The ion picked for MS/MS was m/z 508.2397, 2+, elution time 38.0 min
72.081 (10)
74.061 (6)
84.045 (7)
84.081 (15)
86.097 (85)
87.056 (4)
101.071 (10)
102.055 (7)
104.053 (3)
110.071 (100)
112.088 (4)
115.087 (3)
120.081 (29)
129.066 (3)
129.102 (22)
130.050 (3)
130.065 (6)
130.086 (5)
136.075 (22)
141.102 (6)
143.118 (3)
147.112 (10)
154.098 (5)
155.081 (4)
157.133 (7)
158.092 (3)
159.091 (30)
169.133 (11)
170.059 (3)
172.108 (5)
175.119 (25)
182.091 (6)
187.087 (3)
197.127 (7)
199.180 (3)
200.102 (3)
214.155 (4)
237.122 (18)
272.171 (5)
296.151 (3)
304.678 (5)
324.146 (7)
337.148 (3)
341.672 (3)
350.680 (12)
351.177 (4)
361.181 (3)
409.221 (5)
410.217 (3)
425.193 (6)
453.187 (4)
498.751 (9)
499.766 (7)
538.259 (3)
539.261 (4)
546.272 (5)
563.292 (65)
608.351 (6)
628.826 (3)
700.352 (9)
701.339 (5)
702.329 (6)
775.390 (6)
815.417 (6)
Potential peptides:
* [Acetyl]-SWHPQYR [95%]
PTMs: acetylation on the N-terminus; Backbone bonds with an ion: 4 of 6; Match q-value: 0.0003; Source protein: Coronin-2A (CORO2A, Q92828); Location: 2-8; Taxon: Homo sapiens; Measured neutral mass: 1014.465 Da
Interpreted peaks: 175.119 is y1, 563.292 is y4, 700.352 is y5, 350.680 is y5(2+), 130.050 is b1, 453.187 is b3, 158.092 is y1-17, 546.272 is y4-17, 102.055 is a1, 425.193 is a3, 296.151 is int(WH-28), 324.146 is int(WH), 84.045 is immonium Q-17, 101.071 is immonium Q, 110.071 is immonium H, 112.088 is immonium R-17, 136.075 is immonium Y, 159.091 is immonium W

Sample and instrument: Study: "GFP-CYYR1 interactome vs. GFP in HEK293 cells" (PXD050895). Source organism: Homo sapiens. Recorded for this sample: strain: HEK293; material: cell lysate; extract: GFP-Trap affinity pull-down. Protease used: trypsin. Setup: Q Exactive HF-X, HCD.